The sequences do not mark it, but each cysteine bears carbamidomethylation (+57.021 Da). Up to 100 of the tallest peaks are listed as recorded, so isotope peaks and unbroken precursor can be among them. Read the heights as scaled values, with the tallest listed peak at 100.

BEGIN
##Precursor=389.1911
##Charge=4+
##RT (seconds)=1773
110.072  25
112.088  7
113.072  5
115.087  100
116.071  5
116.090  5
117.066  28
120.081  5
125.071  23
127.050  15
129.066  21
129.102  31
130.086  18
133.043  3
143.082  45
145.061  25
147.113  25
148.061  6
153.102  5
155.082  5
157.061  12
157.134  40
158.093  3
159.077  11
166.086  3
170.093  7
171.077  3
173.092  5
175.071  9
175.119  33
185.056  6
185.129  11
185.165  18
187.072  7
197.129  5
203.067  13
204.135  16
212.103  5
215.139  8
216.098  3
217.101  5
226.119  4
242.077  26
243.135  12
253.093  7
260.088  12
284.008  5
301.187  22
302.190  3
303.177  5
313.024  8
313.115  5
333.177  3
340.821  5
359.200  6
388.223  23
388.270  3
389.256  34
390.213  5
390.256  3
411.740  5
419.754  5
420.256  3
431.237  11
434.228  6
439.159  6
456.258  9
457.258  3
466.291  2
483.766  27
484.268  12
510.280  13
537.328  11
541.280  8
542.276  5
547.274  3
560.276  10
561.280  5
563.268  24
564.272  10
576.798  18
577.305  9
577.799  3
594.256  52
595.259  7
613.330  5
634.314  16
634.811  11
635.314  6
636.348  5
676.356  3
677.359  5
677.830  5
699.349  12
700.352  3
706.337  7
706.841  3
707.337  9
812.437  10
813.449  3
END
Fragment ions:
* 110.072 = immonium H
* 112.088 = immonium R-NH3
* 115.087 = a2
* 116.090 = a2 isotope
* 125.071 = b2-H2O
* 143.082 = b2
* 158.093 = y1-NH3
* 175.119 = y1
* 216.098 = AGS internal
* 242.077 = GSD-H2O internal
* 260.088 = GSD internal
* 303.177 = y2
* 431.237 = y3
* 439.159 = DADH internal
* 483.766 = y7++
* 484.268 = y7++ isotope
* 541.280 = y8++
* 560.276 = y4
* 561.280 = y4 isotope
* 576.798 = y9++
* 577.305 = y9++ isotope
* 634.314 = y10++
* 634.811 = y10++ isotope
* 635.314 = y10++ 2nd isotope
* 677.830 = y11++
* 699.349 = y5-NH3
* 700.352 = y5-NH3 isotope
* 706.337 = y12++
* 706.841 = y12++ isotope
* 812.437 = y6-NH3
Proposed sequence: AAGSDADHLREQQR
Probability correct: 99%
Monoisotopic mass: 1552.7342 Da | Mass error: +0.7 ppm | Bonds covered: 10 of 13 | From protein: Pericentrin (PCNT, O95613) | Location: 2960-2973 | Precursor neutral mass: 1552.735 Da

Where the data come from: Source species: Homo sapiens. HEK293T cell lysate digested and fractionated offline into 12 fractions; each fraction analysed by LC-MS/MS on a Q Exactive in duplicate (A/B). Experimental condition: strain: HEK293T; material: cells; method: Q Exactive, data-dependent MS/MS. The peptides result from digestion with trypsin. Ion dissociation was performed by HCD.